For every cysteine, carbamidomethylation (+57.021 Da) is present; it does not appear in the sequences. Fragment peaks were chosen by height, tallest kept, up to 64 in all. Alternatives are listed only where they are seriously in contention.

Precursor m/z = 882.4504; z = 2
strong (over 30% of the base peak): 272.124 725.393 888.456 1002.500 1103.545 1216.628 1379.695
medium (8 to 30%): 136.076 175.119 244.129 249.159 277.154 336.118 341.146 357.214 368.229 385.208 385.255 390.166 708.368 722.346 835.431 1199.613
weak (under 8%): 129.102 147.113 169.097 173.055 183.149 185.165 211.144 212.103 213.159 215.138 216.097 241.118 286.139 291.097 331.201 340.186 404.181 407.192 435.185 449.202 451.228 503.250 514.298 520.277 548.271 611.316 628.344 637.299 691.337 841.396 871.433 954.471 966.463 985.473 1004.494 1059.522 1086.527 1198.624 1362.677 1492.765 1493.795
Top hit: GDVLYLTNYPNEPIR (high, 99%)
PTMs: none; Mass error: -1.6 ppm; Share of listed intensity explained: 85%; Backbone bonds with an ion: 12 of 14; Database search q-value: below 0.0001; Organism: Schistosoma mansoni; Precursor neutral mass: 1762.886 Da; Stretches of unproven order: G1-D2, P13-I14
Peak annotations: 136.076 is immonium Y | 173.055 is b2 | 175.119 is y1 | 183.149 is int. PI-CO | 185.165 is int. VL-CO | 211.144 is int. PI | 212.103 is int. PN | 213.159 is int. VL | 215.138 is int. LT | 216.097 is int. TN | 244.129 is a3 | 249.159 is int. LY-CO | 272.124 is b3 | 277.154 is int. LY | 340.186 is int. EPI | 341.146 is int. PNE | 357.214 is a4 | 368.229 is y3-NH3 | 385.208 is b4 | 385.255 is y3 | 514.298 is y4 | 520.277 is a5 | 548.271 is b5 | 611.316 is y5-NH3 | 628.344 is y5 | 708.368 is y6-NH3 | 725.393 is y6 | 871.433 is y7-NH3 | 888.456 is y7 | 985.473 is y8-NH3 | 1002.500 is y8 | 1086.527 is y9-NH3 | 1103.545 is y9 | 1198.624 is y10-H2O | 1199.613 is y10-NH3 | 1216.628 is y10 | 1362.677 is y11-NH3 | 1379.695 is y11 | 1492.765 is y12

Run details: Sample source (organism): Schistosoma mansoni. The protease here was trypsin.